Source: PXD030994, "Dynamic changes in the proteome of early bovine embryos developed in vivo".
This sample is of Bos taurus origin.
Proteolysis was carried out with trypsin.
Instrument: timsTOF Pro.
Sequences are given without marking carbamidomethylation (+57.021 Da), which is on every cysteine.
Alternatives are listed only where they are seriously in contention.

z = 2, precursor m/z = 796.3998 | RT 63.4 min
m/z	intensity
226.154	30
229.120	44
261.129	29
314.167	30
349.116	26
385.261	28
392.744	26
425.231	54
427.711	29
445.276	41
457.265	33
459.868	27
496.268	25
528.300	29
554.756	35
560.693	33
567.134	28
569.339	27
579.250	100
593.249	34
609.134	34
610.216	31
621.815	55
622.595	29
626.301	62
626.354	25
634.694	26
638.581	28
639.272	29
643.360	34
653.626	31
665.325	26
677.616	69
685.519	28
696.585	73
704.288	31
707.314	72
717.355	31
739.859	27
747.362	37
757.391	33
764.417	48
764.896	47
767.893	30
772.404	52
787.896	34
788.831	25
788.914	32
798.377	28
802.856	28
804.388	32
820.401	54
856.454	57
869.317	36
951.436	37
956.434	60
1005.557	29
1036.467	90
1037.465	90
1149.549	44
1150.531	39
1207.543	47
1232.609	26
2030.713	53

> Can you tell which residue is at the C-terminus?
Arginine, symbol R.

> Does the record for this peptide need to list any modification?
Yes, it is modified: oxidation on M11.

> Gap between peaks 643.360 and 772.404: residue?
They sit 129.044 apart, and that matches glutamate (E) (residue mass 129.043).

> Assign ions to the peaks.
229.120  b2+
425.231  b4-H2O+
457.265  ELTL internal
579.250  y5+
643.360  b6+
707.314  y6+
772.404  b7+
787.896  parent-NH3++
820.401  y7+
1036.467  y9+
1037.465  y9+ M+1
1149.549  y10+
1232.609  y11-H2O+

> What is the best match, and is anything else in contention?
VELTLSELQDM[+15.9949]AAR (confidence 0.99)

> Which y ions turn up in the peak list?
y5, y6, y7, y9 and y10.

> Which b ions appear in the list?
b2, b6 and b7.

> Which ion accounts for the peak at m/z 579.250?
The m/z 579.250 peak is y5+, meaning the last 5 residues (DMAAR), charge 1+.

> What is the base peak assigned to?
m/z 579.250 is labelled y5+, which refers to the last 5 residues (DMAAR), charge 1+.